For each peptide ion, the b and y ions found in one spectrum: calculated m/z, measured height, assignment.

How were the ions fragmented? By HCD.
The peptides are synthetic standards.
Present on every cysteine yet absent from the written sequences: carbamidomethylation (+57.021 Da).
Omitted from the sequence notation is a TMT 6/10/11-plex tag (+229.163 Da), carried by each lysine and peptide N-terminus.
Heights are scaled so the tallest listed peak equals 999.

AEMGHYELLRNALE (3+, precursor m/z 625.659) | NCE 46
1. 301.207 / 180 (b1)
2. 378.189 / 260 (b5^2+)
3. 430.250 / 579 (b2)
4. 446.225 / 20 (y4)
5. 459.721 / 40 (b6^2+)
6. 524.242 / 90 (b7^2+)
7. 561.290 / 390 (b3)
8. 580.784 / 20 (b8^2+)
9. 602.326 / 90 (y5)
10. 618.312 / 999 (b4)
11. 715.410 / 90 (y6)
12. 755.371 / 120 (b5)
13. 828.494 / 70 (y7)
14. 957.536 / 60 (y8)
15. 1120.600 / 40 (y9)

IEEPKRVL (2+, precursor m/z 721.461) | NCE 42
1. 231.170 / 160 (y2)
2. 343.254 / 689 (b1)
3. 387.271 / 180 (y3)
4. 421.295 / 400 (y5^2+)
5. 472.297 / 789 (b2)
6. 485.816 / 320 (y6^2+)
7. 528.329 / 80 (b5^2+)
8. 550.337 / 50 (y7^2+)
9. 601.339 / 839 (b3)
10. 606.379 / 480 (b6^2+)
11. 655.913 / 80 (b7^2+)
12. 744.529 / 40 (y4)
13. 841.582 / 999 (y5)
14. 970.625 / 310 (y6)
15. 1099.667 / 390 (y7)

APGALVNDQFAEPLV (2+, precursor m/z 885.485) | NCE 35
1. 231.170 / 430 (y2)
2. 301.207 / 509 (b1)
3. 328.223 / 999 (y3)
4. 455.282 / 250 (b3)
5. 526.319 / 440 (b4)
6. 639.403 / 949 (b5)
7. 738.471 / 689 (b6)
8. 852.514 / 210 (b7)
9. 967.541 / 460 (b8)
10. 1095.600 / 300 (b9)
11. 1242.668 / 210 (b10)
12. 1313.705 / 200 (b11)
13. 1442.748 / 230 (b12)

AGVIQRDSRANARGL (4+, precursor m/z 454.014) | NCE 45
1. 132.102 / 110 (y1)
2. 189.123 / 90 (y2)
3. 301.207 / 220 (b1)
4. 345.224 / 40 (y3)
5. 358.229 / 999 (b2)
6. 379.225 / 10 (y7^2+)
7. 404.905 / 20 (b9^3+)
8. 416.262 / 120 (y4)
9. 422.741 / 490 (y8^2+)
10. 427.774 / 70 (b6^2+)
11. 457.297 / 769 (b3)
12. 466.599 / 30 (b11^3+)
13. 480.254 / 40 (y9^2+)
14. 485.288 / 180 (b7^2+)
15. 490.278 / 20 (b12^3+)
16. 528.804 / 30 (b8^2+)
17. 530.305 / 140 (y5)
18. 570.381 / 130 (b4)
19. 601.342 / 220 (y6)
20. 622.334 / 10 (y11^2+)
21. 698.440 / 40 (b5)
22. 734.913 / 10 (b12^2+)
23. 844.475 / 10 (y8)

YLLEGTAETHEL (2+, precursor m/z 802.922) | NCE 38
1. 132.102 / 60 (y1)
2. 261.145 / 30 (y2)
3. 393.234 / 809 (b1)
4. 398.203 / 739 (y3)
5. 499.251 / 190 (y4)
6. 506.318 / 889 (b2)
7. 619.402 / 839 (b3)
8. 672.854 / 210 (b10^2+)
9. 699.331 / 30 (y6)
10. 737.375 / 210 (b11^2+)
11. 748.444 / 849 (b4)
12. 805.466 / 509 (b5)
13. 857.400 / 50 (y8)
14. 906.513 / 779 (b6)
15. 977.551 / 579 (b7)
16. 1099.527 / 30 (y10)
17. 1106.593 / 999 (b8)
18. 1207.641 / 619 (b9)

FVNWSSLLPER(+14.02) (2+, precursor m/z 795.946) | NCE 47
1. 189.135 / 959 (y1)
2. 318.177 / 30 (y2)
3. 377.239 / 999 (b1)
4. 415.230 / 210 (y3)
5. 476.307 / 360 (b2)
6. 528.314 / 50 (y4)
7. 590.350 / 500 (b3)
8. 641.398 / 20 (y5)
9. 728.430 / 30 (y6)
10. 776.429 / 110 (b4)
11. 815.462 / 50 (y7)
12. 863.461 / 130 (b5)
13. 950.493 / 120 (b6)
14. 1001.541 / 20 (y8)
15. 1063.577 / 10 (b7)
16. 1115.584 / 30 (y9)
17. 1214.653 / 10 (y10)